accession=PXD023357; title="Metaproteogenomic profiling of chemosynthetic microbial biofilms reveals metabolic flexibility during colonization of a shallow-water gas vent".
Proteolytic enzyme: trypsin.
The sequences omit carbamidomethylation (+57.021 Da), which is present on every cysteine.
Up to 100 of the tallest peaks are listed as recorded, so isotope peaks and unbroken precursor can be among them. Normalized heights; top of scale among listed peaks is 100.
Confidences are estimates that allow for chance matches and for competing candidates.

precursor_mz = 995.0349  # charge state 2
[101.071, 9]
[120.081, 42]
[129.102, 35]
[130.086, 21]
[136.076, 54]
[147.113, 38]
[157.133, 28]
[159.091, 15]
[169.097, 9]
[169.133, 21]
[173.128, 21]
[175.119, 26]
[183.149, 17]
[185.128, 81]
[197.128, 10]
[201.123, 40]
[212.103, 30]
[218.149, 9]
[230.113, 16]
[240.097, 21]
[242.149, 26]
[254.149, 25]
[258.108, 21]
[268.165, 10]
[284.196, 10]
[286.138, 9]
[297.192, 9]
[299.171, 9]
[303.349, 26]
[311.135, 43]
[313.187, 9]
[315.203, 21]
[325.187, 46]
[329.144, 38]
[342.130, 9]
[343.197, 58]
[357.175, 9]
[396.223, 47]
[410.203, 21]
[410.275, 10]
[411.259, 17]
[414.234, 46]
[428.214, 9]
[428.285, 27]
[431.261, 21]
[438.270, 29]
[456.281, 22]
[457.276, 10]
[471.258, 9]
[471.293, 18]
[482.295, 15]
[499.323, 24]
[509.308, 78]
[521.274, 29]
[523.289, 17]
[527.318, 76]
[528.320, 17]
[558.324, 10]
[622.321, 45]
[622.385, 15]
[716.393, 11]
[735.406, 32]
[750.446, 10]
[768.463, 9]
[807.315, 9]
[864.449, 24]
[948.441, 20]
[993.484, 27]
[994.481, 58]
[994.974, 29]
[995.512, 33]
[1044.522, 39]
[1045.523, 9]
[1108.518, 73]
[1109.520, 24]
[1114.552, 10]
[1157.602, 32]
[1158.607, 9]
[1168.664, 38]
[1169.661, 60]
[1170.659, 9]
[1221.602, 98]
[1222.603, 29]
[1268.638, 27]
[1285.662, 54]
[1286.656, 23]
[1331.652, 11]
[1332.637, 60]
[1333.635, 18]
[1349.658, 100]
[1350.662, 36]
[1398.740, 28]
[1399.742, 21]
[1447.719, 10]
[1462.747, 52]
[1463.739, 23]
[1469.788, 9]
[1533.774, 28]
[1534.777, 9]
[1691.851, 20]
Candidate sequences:
#1 IAIGTAIQLDEELTM[Oxidation]QVK (very high, 99%)
Calculated monoisotopic mass: 1988.0500 Da; Intensity explained: 60%; Cleavages seen: 12 of 17; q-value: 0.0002; Order not shown by the fragments: I1-A2, G4-T5, D10-E11, M15-V17
Fragment assignments: immonium Q = 101.071, y1-H2O = 129.102, y1-NH3 = 130.086, y1 = 147.113, a2 = 157.133, b2 = 185.128, int(GTA-H2O) = 212.103, int(GTA) = 230.113, int(AIG) = 242.149, int(AIQ) = 313.187, int(AIGT) = 343.197, int(QLD) = 357.175, int(TAIQ) = 414.234, a5 = 428.285, b5-H2O = 438.270, b5 = 456.281, y4-CH4SO = 457.276, a6 = 499.323, b6-H2O = 509.308, y4 = 521.274, b6 = 527.318, b6 isotope = 528.320, y5-CH4SO = 558.324, y5 = 622.321, y6 = 735.406, b8-H2O = 750.446, b8 = 768.463, y7 = 864.449, y9-CH4SO = 1044.522, y9-CH4SO isotope = 1045.523, y9 = 1108.518, y9 isotope = 1109.520, y10-CH4SO = 1157.602, y10-CH4SO isotope = 1158.607, y10 = 1221.602, y10 isotope = 1222.603, y11-CH4SO = 1285.662, y11-CH4SO isotope = 1286.656, y11-H2O = 1331.652, y11-NH3 = 1332.637, y11-NH3 isotope = 1333.635, y11 = 1349.658, y11 isotope = 1350.662, y12-CH4SO = 1398.740, y12-CH4SO isotope = 1399.742, y12 = 1462.747, y12 isotope = 1463.739, y13-CH4SO = 1469.788, y13 = 1533.774, y13 isotope = 1534.777, y15 = 1691.851